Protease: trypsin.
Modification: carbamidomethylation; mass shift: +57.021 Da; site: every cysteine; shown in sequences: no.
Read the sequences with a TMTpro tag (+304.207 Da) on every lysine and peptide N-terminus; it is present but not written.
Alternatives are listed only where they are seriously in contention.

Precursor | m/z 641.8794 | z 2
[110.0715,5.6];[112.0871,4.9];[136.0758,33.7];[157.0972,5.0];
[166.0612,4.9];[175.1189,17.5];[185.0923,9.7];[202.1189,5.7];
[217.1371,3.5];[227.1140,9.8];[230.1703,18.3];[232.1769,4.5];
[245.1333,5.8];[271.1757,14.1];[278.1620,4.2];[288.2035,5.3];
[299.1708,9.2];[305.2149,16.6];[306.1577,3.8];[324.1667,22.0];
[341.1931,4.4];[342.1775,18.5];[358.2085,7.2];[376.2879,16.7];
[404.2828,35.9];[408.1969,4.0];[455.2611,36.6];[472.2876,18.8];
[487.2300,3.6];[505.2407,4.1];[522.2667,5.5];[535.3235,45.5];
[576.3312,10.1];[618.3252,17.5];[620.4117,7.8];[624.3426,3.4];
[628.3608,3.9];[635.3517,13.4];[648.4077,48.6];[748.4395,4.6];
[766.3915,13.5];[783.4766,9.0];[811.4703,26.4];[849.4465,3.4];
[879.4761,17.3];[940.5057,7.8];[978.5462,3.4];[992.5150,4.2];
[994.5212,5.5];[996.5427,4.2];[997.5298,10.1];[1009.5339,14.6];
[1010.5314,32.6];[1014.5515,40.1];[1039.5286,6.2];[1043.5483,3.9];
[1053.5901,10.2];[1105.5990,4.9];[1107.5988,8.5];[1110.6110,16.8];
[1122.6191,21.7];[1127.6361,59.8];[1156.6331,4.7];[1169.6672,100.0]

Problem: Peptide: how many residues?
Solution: A total of 8 residues.

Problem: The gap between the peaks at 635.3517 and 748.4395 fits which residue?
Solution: For a gap of 113.0878, the match is leucine or isoleucine (L/I), with residue mass 113.0841.

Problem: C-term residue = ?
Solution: Leucine or isoleucine [L/I].

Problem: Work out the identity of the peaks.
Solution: 648.4077: b(3) | 535.3235: b(2) | 455.2611: y(4)-NH3 | 404.2828: b(1) | 136.0758: imm Y | 811.4703: b(4) | 472.2876: y(4) | 618.3252: y(5)-NH3 | 879.4761: y(7) | 376.2879: a(1) | 305.2149: tag ion | 271.1757: y(2)-NH3 | 635.3517: y(5) | 576.3312: b(7)++ | 783.4766: a(4) | 620.4117: a(3) | 358.2085: y(3)-NH3 | 288.2035: y(2) | 112.0871: imm R-NH3 | 748.4395: y(6) | 341.1931: internal PSR | 408.1969: internal MLY

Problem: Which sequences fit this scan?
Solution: VMLYPSRI
Assignment confidence: firm